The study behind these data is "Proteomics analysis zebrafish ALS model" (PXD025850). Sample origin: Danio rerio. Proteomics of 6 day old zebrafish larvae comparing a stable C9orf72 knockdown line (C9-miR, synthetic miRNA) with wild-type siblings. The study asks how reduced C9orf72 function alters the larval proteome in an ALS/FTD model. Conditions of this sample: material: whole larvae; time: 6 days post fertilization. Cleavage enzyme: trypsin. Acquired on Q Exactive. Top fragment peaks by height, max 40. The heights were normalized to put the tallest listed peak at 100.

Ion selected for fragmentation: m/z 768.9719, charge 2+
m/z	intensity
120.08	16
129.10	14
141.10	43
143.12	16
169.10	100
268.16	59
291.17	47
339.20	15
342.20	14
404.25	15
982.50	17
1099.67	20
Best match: GLPAVLQDLLLISGK, probability 0.90
Modified residues: none
Chemical formula: C71H125N17O20
Calculated monoisotopic mass: 1535.9287 Da
Bond coverage: 5 of 14
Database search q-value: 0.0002
Protein match: Uncharacterized protein mslnb isoform X1 (mslnb, A0AC58G456)
Measured neutral mass: 1535.929 Da
Assigned peaks: {"291.17": "y3", "404.25": "y4", "1099.67": "y10", "268.16": "b3", "339.20": "b4", "129.10": "y1-H2O", "143.12": "a2", "141.10": "int. PA-CO", "169.10": "int. PA", "342.20": "int. DLL"}